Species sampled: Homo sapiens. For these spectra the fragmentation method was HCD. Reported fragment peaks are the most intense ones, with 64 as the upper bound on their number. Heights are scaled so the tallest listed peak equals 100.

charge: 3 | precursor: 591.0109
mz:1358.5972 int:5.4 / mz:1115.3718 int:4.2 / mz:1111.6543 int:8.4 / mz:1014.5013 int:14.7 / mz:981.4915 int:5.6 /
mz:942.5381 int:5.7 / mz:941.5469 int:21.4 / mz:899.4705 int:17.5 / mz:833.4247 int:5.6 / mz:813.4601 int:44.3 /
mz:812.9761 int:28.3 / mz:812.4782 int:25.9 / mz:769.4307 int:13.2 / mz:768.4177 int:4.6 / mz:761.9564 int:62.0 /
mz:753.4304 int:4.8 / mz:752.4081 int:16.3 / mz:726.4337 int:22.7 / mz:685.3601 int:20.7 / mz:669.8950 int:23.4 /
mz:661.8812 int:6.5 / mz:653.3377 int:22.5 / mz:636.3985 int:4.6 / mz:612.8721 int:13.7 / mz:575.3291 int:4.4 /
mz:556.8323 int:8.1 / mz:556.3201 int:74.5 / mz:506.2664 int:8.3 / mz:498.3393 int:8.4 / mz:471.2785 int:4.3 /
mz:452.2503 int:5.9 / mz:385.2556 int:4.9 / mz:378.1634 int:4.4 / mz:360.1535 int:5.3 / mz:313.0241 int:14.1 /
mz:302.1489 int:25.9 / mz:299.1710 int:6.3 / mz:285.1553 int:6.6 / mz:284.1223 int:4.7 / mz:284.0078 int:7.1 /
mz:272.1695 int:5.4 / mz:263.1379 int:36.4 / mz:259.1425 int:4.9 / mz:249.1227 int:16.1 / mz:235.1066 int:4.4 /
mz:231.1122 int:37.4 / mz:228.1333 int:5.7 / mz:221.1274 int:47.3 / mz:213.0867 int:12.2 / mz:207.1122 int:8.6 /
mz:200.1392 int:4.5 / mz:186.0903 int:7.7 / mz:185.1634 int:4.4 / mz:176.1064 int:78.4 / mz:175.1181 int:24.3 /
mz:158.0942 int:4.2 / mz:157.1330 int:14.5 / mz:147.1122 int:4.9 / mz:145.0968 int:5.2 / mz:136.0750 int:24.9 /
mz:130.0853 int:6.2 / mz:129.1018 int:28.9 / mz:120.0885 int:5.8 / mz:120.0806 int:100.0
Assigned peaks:
imm. F	120.0806
y1-NH3	158.0942
y1	175.1181
internal-IN-CO	200.1392
a2	221.1274
internal-IN	228.1333
b2-H2O	231.1122
b2	249.1227
internal-NLG	285.1553
internal-AIN	299.1710
b3-H2O	302.1489
y8++	471.2785
y5	556.3201
y11++	612.8721
y12++	669.8950
y6	685.3601
y13++	726.4337
y14++	761.9564
y15++	812.4782
y15++ isotope	812.9761
y7	813.4601
y8	941.5469
y10	1111.6543
First choice: FTAINLGLKKEPNVAR [near certain, 99%]
Error: -2.4 ppm
Matched intensity: 58%
Backbone bonds with an ion: 11 of 15
Organism: Homo sapiens